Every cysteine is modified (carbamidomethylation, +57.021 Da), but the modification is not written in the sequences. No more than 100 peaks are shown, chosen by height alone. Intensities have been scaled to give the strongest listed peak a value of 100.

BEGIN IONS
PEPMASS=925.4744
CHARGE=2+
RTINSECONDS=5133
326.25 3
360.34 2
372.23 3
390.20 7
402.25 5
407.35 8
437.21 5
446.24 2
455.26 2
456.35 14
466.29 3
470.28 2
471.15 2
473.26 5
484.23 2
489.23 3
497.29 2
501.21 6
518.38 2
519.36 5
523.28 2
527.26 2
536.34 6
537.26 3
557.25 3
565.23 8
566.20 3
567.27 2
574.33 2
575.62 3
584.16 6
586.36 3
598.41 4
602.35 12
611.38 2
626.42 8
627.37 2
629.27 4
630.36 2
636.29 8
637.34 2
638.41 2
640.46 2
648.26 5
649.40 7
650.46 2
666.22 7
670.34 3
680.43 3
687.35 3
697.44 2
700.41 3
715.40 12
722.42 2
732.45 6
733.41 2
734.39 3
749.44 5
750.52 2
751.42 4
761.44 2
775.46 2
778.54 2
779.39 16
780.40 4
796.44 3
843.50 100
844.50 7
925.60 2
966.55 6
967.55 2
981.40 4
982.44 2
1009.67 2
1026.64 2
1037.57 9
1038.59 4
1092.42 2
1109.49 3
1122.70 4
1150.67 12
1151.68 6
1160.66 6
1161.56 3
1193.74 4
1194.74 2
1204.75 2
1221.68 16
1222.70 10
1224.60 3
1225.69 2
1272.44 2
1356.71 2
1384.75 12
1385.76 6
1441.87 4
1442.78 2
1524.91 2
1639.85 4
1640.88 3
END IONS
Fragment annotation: b(16)-H2O^2 (843.50) | b(12) (1221.68) | b(13) (1384.75) | b(12)-H2O^2 (602.35) | b(11) (1150.67) | b(12)+i (1222.70) | b(10) (1037.57) | b(5) (626.42) | b(13)+i (1385.76) | b(9) (966.55) | b(11)+i (1151.68) | b(10)+i (1038.59) | a(11) (1122.70) | b(14) (1441.87) | a(5) (598.41) | y(5) (629.27) | a(12) (1193.74) | y(4) (466.29) | y(11)-H2O (1109.49) | y(12) (1224.60) | y(6) (700.41) | y(14)^2 (734.39) | b(9)+i (967.55) | b(5)+i (627.37) | b(12)-NH3 (1204.75) | b(14)+i (1442.78) | y(5)+i (630.36) | b(4) (497.29) | y(12)+i (1225.69)
Best candidate: RIINEPTAAALAYGM(ox)DK
Est. probability: 99%
PTMs: oxidation on M15 | Chemical formula: C80H132N22O26S | Calculated monoisotopic mass: 1848.9404 Da | Mass error: -3.3 ppm | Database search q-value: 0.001 | Taxon: Bdellovibrio bacteriovorus

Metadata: Experimental condition: organism: Bdellovibrio bacteriovorus; material: cells; extract: sucrose gradient top fraction (soluble cytosolic proteins); method: LTQ Orbitrap Velos, CID, 120 min stepped gradient. The digest was prepared with trypsin. Which fragmentation method? CID. Low-resolution MS/MS; allow 0.5 m/z on fragment masses.